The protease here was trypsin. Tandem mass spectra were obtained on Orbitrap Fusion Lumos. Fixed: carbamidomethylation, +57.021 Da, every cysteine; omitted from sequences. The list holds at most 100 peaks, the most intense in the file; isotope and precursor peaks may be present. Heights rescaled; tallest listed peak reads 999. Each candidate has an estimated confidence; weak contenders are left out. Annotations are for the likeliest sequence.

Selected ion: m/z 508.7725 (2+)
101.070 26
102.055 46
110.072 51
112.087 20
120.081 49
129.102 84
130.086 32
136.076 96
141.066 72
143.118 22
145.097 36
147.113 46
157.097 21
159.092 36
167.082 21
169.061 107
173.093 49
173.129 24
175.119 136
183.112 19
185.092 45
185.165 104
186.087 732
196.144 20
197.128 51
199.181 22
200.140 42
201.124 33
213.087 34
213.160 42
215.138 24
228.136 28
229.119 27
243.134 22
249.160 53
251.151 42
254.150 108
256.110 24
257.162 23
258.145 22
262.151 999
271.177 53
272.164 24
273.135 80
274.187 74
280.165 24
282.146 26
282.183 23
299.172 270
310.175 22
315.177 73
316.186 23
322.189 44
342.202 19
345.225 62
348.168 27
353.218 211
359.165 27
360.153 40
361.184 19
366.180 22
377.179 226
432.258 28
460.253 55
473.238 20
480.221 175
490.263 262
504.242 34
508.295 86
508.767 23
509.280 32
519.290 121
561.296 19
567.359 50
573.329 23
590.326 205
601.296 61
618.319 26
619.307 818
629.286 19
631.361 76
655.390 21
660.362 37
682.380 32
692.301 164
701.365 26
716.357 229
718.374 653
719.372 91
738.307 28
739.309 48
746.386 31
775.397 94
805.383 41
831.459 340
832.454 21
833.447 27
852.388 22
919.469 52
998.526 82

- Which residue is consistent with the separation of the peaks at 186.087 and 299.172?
  The two peaks differ by 113.085; this matches leucine or isoleucine (L/I), residue mass 113.084.

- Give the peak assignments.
  imm(E) = 102.06, imm(R-NH3) = 112.09, b2-NH3 = 169.06, y1 = 175.12, int. IV-CO = 185.17, b2 = 186.09, int. NI-CO = 200.14, int. VE-CO = 201.12, int. IV = 213.16, int. EL-CO = 215.14, int. NI = 228.14, int. VE = 229.12, int. EL = 243.13, y2 = 262.15, a3 = 271.18, b3-NH3 = 282.15, b3 = 299.17, int. IVE = 342.20, y3-H2O = 359.17, y3-NH3 = 360.15, y3 = 377.18, y4-NH3 = 473.24, y4 = 490.26, y5-H2O = 601.30, y5 = 619.31, y6 = 718.37, y6 iso1 = 719.37, y7 = 831.46

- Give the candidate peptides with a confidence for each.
  ANIVELN[Deamidated]SR, probability 99%

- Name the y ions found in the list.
  y1, y2, y3, y4, y5, y6 and y7.

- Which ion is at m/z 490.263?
  m/z 490.263 is identified as y4, representing the last 4 residues (LNSR), charge 1+.

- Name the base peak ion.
  The signal at m/z 262.151 is annotated y2: the last 2 residues (SR), charge 1+.

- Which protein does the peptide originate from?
  Tektin (g.34618, A0A1B6GTT4, Cuerna arida), residues 26 to 34 (not unique: other genes encoding it, 1).